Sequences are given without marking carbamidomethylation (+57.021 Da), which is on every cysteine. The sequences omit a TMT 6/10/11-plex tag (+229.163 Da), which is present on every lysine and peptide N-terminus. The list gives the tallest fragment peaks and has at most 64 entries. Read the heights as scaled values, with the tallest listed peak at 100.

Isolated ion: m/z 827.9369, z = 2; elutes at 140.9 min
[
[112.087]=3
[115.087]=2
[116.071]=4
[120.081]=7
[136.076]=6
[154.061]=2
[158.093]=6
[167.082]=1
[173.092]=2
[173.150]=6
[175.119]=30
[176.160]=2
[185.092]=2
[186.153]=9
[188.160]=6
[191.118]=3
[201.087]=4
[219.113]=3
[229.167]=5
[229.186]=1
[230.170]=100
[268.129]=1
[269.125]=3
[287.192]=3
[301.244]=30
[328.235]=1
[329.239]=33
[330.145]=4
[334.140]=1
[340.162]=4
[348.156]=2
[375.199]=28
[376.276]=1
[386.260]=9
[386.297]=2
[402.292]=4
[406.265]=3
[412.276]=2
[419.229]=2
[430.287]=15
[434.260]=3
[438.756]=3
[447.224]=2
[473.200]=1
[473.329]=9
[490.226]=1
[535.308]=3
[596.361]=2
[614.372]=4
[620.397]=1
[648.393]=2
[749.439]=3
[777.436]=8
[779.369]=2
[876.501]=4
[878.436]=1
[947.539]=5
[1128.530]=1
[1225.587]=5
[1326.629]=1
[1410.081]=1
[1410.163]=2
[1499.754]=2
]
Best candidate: VTPSYVAFADAER [almost certain]
Chemical formula: C72[13C]4H116N17[15N]O23; Precursor mass error: +1.6 ppm; Matched intensity: 78%; Bond coverage: 10 of 12; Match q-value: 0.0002; Precursor neutral mass: 1653.859 Da; Order taken from the database: F8-A9, A11-E12
Annotation:
[
[112.087]=3 (Imm-R-17)
[115.087]=2 (?)
[116.071]=4 (?)
[120.081]=7 (Imm-F)
[136.076]=6 (Imm-Y)
[154.061]=2 (?)
[158.093]=6 (y1-17)
[167.082]=1 (int. PS-18)
[173.092]=2 (int. AE-28)
[173.150]=6 (?)
[175.119]=30 (y1)
[176.160]=2 (?)
[185.092]=2 (int. PS)
[186.153]=9 (?)
[188.160]=6 (?)
[191.118]=3 (int. AF-28)
[201.087]=4 (int. AE)
[219.113]=3 (int. AF)
[229.167]=5 (?)
[229.186]=1 (?)
[230.170]=100 (whole tag)
[268.129]=1 (?)
[269.125]=3 (?)
[287.192]=3 (?)
[301.244]=30 (a1)
[328.235]=1 (?)
[329.239]=33 (b1)
[330.145]=4 (int. PSY-18)
[334.140]=1 (int. FAD)
[340.162]=4 (?)
[348.156]=2 (int. PSY)
[375.199]=28 (y3)
[376.276]=1 (?)
[386.260]=9 (?)
[386.297]=2 (?)
[402.292]=4 (a2)
[406.265]=3 (?)
[412.276]=2 (b2-18)
[419.229]=2 (?)
[430.287]=15 (b2)
[434.260]=3 (?)
[438.756]=3 (?)
[447.224]=2 (int. PSYV)
[473.200]=1 (y4-17)
[473.329]=9 (?)
[490.226]=1 (y4)
[535.308]=3 (?)
[596.361]=2 (b4-18)
[614.372]=4 (b4)
[620.397]=1 (?)
[648.393]=2 (?)
[749.439]=3 (a5)
[777.436]=8 (b5)
[779.369]=2 (y7)
[876.501]=4 (b6)
[878.436]=1 (y8)
[947.539]=5 (b7)
[1128.530]=1 (y10)
[1225.587]=5 (y11)
[1326.629]=1 (y12)
[1410.081]=1 (?)
[1410.163]=2 (?)
[1499.754]=2 (?)
]

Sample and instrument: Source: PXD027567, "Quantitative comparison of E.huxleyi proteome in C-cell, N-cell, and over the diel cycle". Taxonomy: Emiliania huxleyi. enzyme=trypsin. Mass spectrometer Q Exactive HF, fragmentation HCD.